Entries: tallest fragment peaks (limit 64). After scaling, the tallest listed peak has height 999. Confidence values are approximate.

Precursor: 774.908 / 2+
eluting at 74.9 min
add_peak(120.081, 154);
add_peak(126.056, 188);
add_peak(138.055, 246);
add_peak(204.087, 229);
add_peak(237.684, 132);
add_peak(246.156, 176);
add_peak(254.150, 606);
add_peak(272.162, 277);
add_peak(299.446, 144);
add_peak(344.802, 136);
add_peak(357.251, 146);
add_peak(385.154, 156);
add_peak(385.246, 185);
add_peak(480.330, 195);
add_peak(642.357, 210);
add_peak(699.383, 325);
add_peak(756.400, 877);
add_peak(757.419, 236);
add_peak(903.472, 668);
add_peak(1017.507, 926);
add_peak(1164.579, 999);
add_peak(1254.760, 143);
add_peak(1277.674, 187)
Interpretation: GTILFNFGGPGLEAR
Confidence: confident, 99%
Lower-ranked matches: none in contention
Monoisotopic mass: 1547.8096 Da
Explained intensity: 76%
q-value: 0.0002
Protein match: DNA, SC003 (AO090003001418, Q2UIZ3)
Order taken from the database: G1-I3, P10-E13, A14-R15
Ions assigned:
ion	m/z
imm(F)	120.081
y2	246.156
b3-H2O	254.150
b3	272.162
a4	357.251
b4	385.246
y6	642.357
y7	699.383
y8	756.400
y9	903.472
y10	1017.507
y11	1164.579
y12	1277.674

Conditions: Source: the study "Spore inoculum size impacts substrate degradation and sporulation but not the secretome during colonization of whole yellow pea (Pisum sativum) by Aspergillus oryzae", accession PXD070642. Species in the dataset: Lathyrus oleraceus and Aspergillus oryzae RIB40. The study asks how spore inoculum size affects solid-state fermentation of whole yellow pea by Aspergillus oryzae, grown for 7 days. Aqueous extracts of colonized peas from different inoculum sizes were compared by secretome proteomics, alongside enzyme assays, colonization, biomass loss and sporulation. Experimental condition: material: aqueous extract of colonized pea; time: 7 days; medium: whole yellow pea (solid-state fermentation). Digestion enzyme: trypsin. The measurements were made on Orbitrap Exploris 480.